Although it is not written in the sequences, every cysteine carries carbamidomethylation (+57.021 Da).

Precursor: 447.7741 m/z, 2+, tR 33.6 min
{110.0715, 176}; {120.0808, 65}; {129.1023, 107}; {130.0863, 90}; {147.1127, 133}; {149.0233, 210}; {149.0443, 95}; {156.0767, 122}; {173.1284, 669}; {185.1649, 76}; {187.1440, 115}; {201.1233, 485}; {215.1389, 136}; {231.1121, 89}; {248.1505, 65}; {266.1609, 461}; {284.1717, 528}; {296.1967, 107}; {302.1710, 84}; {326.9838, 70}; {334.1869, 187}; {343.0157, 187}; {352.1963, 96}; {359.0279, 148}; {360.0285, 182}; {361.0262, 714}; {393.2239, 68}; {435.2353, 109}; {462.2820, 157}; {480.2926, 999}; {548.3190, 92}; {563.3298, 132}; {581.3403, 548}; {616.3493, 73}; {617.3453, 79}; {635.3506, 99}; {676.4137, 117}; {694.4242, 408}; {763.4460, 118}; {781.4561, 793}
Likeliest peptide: ISITPVHK - 99%
Modifications: none | Calculated monoisotopic mass: 893.5335 Da | Precursor error: +0.2 ppm | Cleavages seen: 6 of 7 | Source protein: Cancer/testis antigen 55 (CT55, Q8WUE5) | Precursor neutral mass: 893.534 Da | Stretches of unproven order: P5-V6
Fragment assignments:
- 110.0715: imm(H)
- 129.1023: y1-H2O
- 130.0863: y1-NH3
- 147.1127: y1
- 173.1284: a2
- 187.1440: int(IT-CO)
- 201.1233: b2
- 215.1389: int(IT)
- 266.1609: y2-H2O
- 284.1717: y2
- 296.1967: b3-H2O
- 302.1710: int(SIT)
- 334.1869: int(PVH)
- 435.2353: int(TPVH)
- 462.2820: y4-H2O
- 480.2926: y4
- 563.3298: y5-H2O
- 581.3403: y5
- 676.4137: y6-H2O
- 694.4242: y6
- 763.4460: y7-H2O
- 781.4561: y7

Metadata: The sample was prepared from Homo sapiens. The experiment used HCD for fragmentation.